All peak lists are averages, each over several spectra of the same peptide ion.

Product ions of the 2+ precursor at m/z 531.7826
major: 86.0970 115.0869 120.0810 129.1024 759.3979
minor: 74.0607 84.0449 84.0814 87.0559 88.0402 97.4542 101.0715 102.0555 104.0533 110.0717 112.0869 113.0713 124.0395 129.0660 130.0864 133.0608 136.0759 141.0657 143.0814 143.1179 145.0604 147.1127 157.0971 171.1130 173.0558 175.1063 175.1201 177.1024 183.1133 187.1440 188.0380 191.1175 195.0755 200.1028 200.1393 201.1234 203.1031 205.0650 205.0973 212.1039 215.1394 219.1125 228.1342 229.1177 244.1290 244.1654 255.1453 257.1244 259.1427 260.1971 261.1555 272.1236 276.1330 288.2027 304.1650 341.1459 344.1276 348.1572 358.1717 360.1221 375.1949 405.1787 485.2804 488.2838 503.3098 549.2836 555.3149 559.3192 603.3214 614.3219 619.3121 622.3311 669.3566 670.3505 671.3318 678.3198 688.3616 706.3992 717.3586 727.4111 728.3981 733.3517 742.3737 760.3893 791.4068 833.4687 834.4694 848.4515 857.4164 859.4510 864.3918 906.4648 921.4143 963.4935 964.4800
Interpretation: VGFAEALNNK (prob. 99%)
PTMs: none | Formula: C47H75N13O15 | Cleavages seen: 8 of 9 | From protein: Acid stress chaperone HdeA (hdeA, P0AES9) | Position in protein: 54-63 | Taxon: Escherichia coli
Peak annotations: 120.0810 [immonium F], 86.0970 [immonium L/I], 129.1024 [a2], 759.3979 [y7], 963.4935 [y9], 688.3616 [b7], 157.0971 [b2], 147.1127 [y1], 559.3192 [y5], 84.0814 [immonium K-NH3], 200.1393 [int(LN-CO)], 130.0864 [y1-NH3], 304.1650 [b3], 272.1236 [int(AEA)], 760.3893 [y7 isotope], 191.1175 [int(FA-CO)], 219.1125 [int(FA)], 87.0559 [immonium N], 488.2838 [y4], 177.1024 [int(GF-CO)], 261.1555 [y2], 84.0449 [immonium E-H2O], 102.0555 [immonium E], 906.4648 [y8], 205.0973 [int(GF)], 244.1290 [y2-NH3], 228.1342 [int(LN)], 276.1330 [int(GFA)], 405.1787 [int(GFAE)], 670.3505 [b7-H2O], 348.1572 [int(FAE)], 358.1717 [y3-NH3], 671.3318 [y6-NH3], 742.3737 [y7-NH3]

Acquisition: Sample origin: Escherichia coli. For these spectra the fragmentation method was HCD.